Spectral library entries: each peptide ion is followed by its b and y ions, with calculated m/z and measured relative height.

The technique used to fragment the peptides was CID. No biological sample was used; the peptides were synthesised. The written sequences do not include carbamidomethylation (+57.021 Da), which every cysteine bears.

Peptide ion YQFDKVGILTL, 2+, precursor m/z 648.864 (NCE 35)
233.150: 180 "y2"
292.129: 390 "b2"
346.234: 150 "y3"
391.198: 30 "b6(2+)"
439.198: 70 "b3"
459.318: 10 "y4"
476.250: 10 "b8(2+)"
516.339: 60 "y5"
532.792: 80 "b9(2+)"
554.225: 60 "b4"
567.332: 40 "y10(2+)"
583.316: 390 "b10(2+)"
615.408: 70 "y6"
682.320: 70 "b5"
743.503: 50 "y7"
781.388: 130 "b6"
838.409: 40 "b7"
858.529: 170 "y8"
951.493: 510 "b8"
1005.598: 1000 "y9"
1064.578: 430 "b9"
1165.625: 10 "b10"

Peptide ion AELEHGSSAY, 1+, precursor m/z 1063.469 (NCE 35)
580.273: 583 "b5"
621.263: 646 "y6"
637.294: 329 "b6"
724.326: 607 "b7"
750.305: 101 "y7"
811.358: 544 "b8"
863.389: 418 "y8"
882.395: 1000 "b9"
992.432: 25 "y9"

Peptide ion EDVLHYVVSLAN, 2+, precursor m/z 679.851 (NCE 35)
204.098: 60 "y2"
245.077: 30 "b2"
317.182: 40 "y3"
404.214: 240 "y4"
428.714: 40 "b7(2+)"
451.740: 20 "y8(2+)"
478.248: 30 "b8(2+)"
503.282: 180 "y5"
508.282: 10 "y9(2+)"
521.764: 40 "b9(2+)"
557.816: 80 "y10(2+)"
578.306: 380 "b10(2+)"
594.288: 70 "b5"
602.351: 50 "y6"
613.824: 1000 "b11(2+)"
615.330: 170 "y11(2+)"
757.352: 40 "b6"
765.414: 30 "y7"
856.420: 310 "b7"
902.473: 30 "y8"
955.488: 620 "b8"
1015.557: 10 "y9"
1042.520: 150 "b9"
1114.625: 320 "y10"
1155.604: 160 "b10"
1226.642: 280 "b11"

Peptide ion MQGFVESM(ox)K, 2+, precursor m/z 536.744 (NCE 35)
260.106: 250 "b2"
317.128: 50 "b3"
381.180: 80 "y3"
464.196: 60 "b4"
471.223: 120 "y8(2+)"
510.223: 150 "y4"
563.265: 30 "b5"
609.291: 180 "y5"
692.307: 30 "b6"
756.360: 70 "y6"
813.381: 1000 "y7"
926.375: 20 "b8"
941.440: 60 "y8"

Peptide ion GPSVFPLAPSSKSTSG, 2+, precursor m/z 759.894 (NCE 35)
341.182: 30 "b4"
375.685: 10 "y8(2+)"
479.246: 20 "y5"
488.250: 90 "b5"
516.272: 50 "y11(2+)"
566.278: 40 "y6"
584.822: 10 "b12(2+)"
585.303: 20 "b6"
589.806: 120 "y12(2+)"
628.338: 150 "b13(2+)"
639.340: 50 "y13(2+)"
653.310: 70 "y7"
678.862: 160 "b14(2+)"
682.856: 40 "y14(2+)"
698.387: 120 "b7"
722.378: 170 "b15(2+)"
731.383: 110 "y15(2+)"
750.363: 360 "y8"
769.424: 120 "b8"
821.400: 160 "y9"
866.477: 30 "b9"
934.484: 40 "y10"
953.509: 40 "b10"
1031.537: 1000 "y11"
1040.541: 20 "b11"
1168.636: 10 "b12"
1178.605: 240 "y12"
1255.668: 20 "b13"
1277.674: 20 "y13"
1364.706: 10 "y14"

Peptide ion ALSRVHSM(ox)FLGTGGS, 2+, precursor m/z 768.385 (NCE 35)
321.140: 25 "y4"
378.162: 150 "y5"
428.262: 125 "b4"
449.732: 100 "b8(2+)"
491.246: 200 "y6"
523.266: 400 "b9(2+)"
527.330: 225 "b5"
579.808: 450 "b10(2+)"
608.319: 300 "b11(2+)"
632.809: 25 "y12(2+)"
638.314: 175 "y7"
658.843: 375 "b12(2+)"
664.389: 1000 "b6"
676.325: 125 "y13(2+)"
687.353: 375 "b13(2+)"
715.864: 825 "b14(2+)"
732.867: 75 "y14(2+)"
751.421: 275 "b7"
785.350: 50 "y8"
872.382: 275 "y9"
898.456: 325 "b8"
1009.441: 200 "y10"
1045.525: 325 "b9"
1108.509: 50 "y11"
1158.609: 825 "b10"
1215.630: 100 "b11"

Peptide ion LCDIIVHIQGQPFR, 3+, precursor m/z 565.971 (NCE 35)
274.122: 90 "b2"
389.149: 40 "b3"
419.240: 20 "y3"
426.226: 20 "b7(2+)"
491.764: 30 "y8(2+)"
502.233: 20 "b4"
541.299: 50 "y9(2+)"
547.299: 20 "y4"
597.841: 100 "y10(2+)"
604.320: 30 "y5"
654.383: 130 "y11(2+)"
711.896: 1000 "y12(2+)"
732.379: 30 "y6"
791.912: 240 "y13(2+)"
845.463: 20 "y7"
982.522: 10 "y8"

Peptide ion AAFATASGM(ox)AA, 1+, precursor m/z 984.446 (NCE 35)
452.181: 79 "y5"
523.218: 157 "y6"
533.272: 101 "b6"
620.304: 101 "b7"
624.266: 191 "y7"
677.325: 135 "b8"
695.303: 124 "y8"
824.361: 551 "b9"
842.371: 169 "y9"
895.398: 1000 "b10"
913.408: 11 "y10"

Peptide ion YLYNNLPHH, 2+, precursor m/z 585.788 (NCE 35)
277.155: 340 "b2"
293.136: 40 "y2"
390.188: 920 "y3"
440.218: 90 "b3"
447.714: 520 "y7(2+)"
503.272: 210 "y4"
504.257: 190 "y8(2+)"
554.261: 90 "b4"
617.315: 150 "y5"
668.304: 80 "b5"
731.358: 350 "y6"
781.388: 330 "b6"
878.441: 30 "b7"
894.422: 1000 "y7"
1007.506: 10 "y8"
1015.500: 70 "b8"

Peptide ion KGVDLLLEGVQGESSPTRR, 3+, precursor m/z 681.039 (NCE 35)
285.192: 30 "b3"
352.196: 60 "y6(2+)"
400.219: 80 "b4"
445.228: 20 "y8(2+)"
463.271: 10 "b9(2+)"
509.257: 30 "y9(2+)"
513.303: 50 "b5"
529.320: 10 "y4"
558.791: 40 "y10(2+)"
576.835: 30 "b11(2+)"
587.302: 220 "y11(2+)"
605.346: 10 "b12(2+)"
616.353: 20 "y5"
626.387: 60 "b6"
651.823: 170 "y12(2+)"
669.867: 60 "b13(2+)"
703.385: 20 "y6"
708.365: 270 "y13(2+)"
739.471: 40 "b7"
756.899: 20 "b15(2+)"
764.908: 350 "y14(2+)"
821.450: 390 "y15(2+)"
832.427: 10 "y7"
868.514: 60 "b8"
878.963: 330 "y16(2+)"
889.449: 10 "y8"
925.535: 50 "b9"
928.497: 190 "y17(2+)"
934.000: 60 "b18(2+)"
957.008: 1000 "y18(2+)"
1338.726: 10 "b13"

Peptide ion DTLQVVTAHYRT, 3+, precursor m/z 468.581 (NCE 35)
217.082: 150 "b2"
288.648: 40 "y4(2+)"
324.167: 20 "y5(2+)"
330.166: 40 "b3"
374.690: 260 "y6(2+)"
424.225: 220 "y7(2+)"
439.230: 30 "y3"
458.225: 60 "b4"
473.759: 120 "y8(2+)"
537.788: 760 "y9(2+)"
557.293: 40 "b5"
576.289: 40 "y4"
594.330: 1000 "y10(2+)"
644.854: 10 "y11(2+)"
647.326: 20 "y5"
656.361: 40 "b6"
748.374: 40 "y6"

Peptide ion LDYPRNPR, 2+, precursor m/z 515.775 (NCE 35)
175.119: 10 "y1"
272.172: 20 "y2"
320.188: 20 "y5(2+)"
386.215: 10 "y3"
401.720: 1000 "y6(2+)"
759.378: 10 "b6"

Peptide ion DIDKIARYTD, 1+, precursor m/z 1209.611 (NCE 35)
738.378: 20 "y6"
812.462: 50 "b7"
866.473: 560 "y7"
975.526: 20 "b8"
1076.573: 140 "b9"
1094.584: 1000 "y9"